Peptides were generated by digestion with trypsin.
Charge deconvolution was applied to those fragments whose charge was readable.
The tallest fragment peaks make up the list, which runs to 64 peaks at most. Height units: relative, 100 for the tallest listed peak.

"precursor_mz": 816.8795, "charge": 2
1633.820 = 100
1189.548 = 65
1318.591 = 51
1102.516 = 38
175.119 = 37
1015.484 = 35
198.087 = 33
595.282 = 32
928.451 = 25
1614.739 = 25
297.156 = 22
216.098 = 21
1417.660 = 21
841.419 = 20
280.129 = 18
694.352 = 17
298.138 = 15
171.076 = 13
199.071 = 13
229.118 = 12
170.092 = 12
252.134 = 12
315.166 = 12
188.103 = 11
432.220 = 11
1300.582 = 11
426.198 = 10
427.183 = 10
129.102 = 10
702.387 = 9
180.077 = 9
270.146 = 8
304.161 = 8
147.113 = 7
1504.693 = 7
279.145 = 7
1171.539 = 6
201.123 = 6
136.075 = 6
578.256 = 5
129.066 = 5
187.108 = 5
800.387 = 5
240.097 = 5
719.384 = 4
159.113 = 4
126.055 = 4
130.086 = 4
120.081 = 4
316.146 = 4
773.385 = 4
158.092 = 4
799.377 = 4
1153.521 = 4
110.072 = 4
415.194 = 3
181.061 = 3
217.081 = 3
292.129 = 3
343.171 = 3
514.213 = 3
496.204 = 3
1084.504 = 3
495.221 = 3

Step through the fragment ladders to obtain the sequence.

Since the precursor at m/z 816.8795 has charge 2+, its neutral mass is 1631.744 Da.

y ions: C-terminus first, starting mass water plus a proton (19.018):
y1 175.119: +156.101 = R
y2 304.161: +129.042 = E
y3 432.220: +128.059 = Q
y4 595.282: +163.062 = Y
y5 694.352: +99.070 = V
y6 841.419: +147.067 = F
y7 928.451: +87.032 = S
y8 1015.484: +87.033 = S
y9 1102.516: +87.032 = S
y10 1189.548: +87.032 = S
y11 1318.591: +129.043 = E
y12 1417.660: +99.069 = V
y13 1504.693: +87.033 = S
From the last y ion to the intact peptide (MH+): 128.06 = Q

b ladder from the N-terminus, baseline proton = 1.007:
b2 216.098: +215.091 = a gap that fits N + T, or Q + S (order open)
b3 315.166: +99.068 = V

The peptide QSVESSSSFVYQER is the match, with a theoretical mass of 1631.743 Da.

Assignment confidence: confident, 99%
Marked peaks: [(1189.548, "y10+"), (1318.591, "y11+"), (1102.516, "y9+"), (175.119, "y1+"), (1015.484, "y8+"), (198.087, "b2-H2O+"), (595.282, "y4+"), (928.451, "y7+"), (297.156, "b3-H2O+"), (216.098, "b2+"), (1417.660, "y12+"), (841.419, "y6+"), (694.352, "y5+"), (298.138, "b3-NH3+"), (199.071, "b2-NH3+"), (229.118, "internal-VE"), (315.166, "b3+"), (188.103, "a2+"), (432.220, "y3+"), (1300.582, "y11-H2O+"), (426.198, "b4-H2O+"), (427.183, "b4-NH3+"), (304.161, "y2+"), (1504.693, "y13+"), (1171.539, "y10-H2O+"), (201.123, "internal-VE-CO"), (136.075, "Imm-Y"), (578.256, "y4-NH3+"), (187.108, "internal-SV"), (159.113, "internal-SV-CO"), (120.081, "Imm-F"), (158.092, "y1-NH3+"), (415.194, "y3-NH3+"), (217.081, "internal-ES"), (292.129, "internal-YQ"), (514.213, "b5-NH3+"), (1084.504, "y9-H2O+")]